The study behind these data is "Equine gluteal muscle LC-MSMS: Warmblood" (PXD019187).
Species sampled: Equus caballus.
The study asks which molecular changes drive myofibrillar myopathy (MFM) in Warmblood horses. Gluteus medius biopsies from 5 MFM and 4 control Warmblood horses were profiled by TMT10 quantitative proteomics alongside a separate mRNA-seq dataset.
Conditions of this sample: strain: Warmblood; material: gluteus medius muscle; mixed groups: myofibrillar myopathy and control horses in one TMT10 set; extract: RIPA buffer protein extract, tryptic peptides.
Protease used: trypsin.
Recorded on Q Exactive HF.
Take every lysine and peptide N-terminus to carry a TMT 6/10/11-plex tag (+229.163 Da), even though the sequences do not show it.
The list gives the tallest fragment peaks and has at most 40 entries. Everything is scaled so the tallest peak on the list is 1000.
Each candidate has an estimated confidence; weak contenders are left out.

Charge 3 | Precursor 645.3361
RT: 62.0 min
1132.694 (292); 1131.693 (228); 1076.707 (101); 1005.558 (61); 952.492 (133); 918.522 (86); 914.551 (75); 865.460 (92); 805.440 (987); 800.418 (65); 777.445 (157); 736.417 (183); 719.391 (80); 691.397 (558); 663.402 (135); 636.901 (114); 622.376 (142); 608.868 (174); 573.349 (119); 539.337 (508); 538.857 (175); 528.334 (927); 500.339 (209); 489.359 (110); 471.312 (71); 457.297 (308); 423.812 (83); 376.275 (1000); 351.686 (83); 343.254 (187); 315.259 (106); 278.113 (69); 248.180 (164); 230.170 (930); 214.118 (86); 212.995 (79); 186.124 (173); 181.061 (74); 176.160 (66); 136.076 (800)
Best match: LNAYNISENM(+15.99)YK
Certainty: 0.99
Precursor mass error: -8.1 ppm
Share of listed intensity explained: 76%
Backbone bonds with an ion: 10 of 11
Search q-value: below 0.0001
Protein match: Nebulin (NEB, F6U1P4)
Protein positions: 1038-1049
Fragment assignments:
- 376.275: y1
- 539.337: y2
- 800.418: y4
- 343.254: b1
- 457.297: b2
- 528.334: b3
- 691.397: b4
- 805.440: b5
- 918.522: b6
- 1005.558: b7
- 622.376: y3-64
- 736.417: y4-64
- 865.460: y5-64
- 952.492: y6-64
- 315.259: a1
- 500.339: a3
- 663.402: a4
- 777.445: a5
- 278.113: internal-YN
- 136.076: Imm-Y
- 230.170: tag ion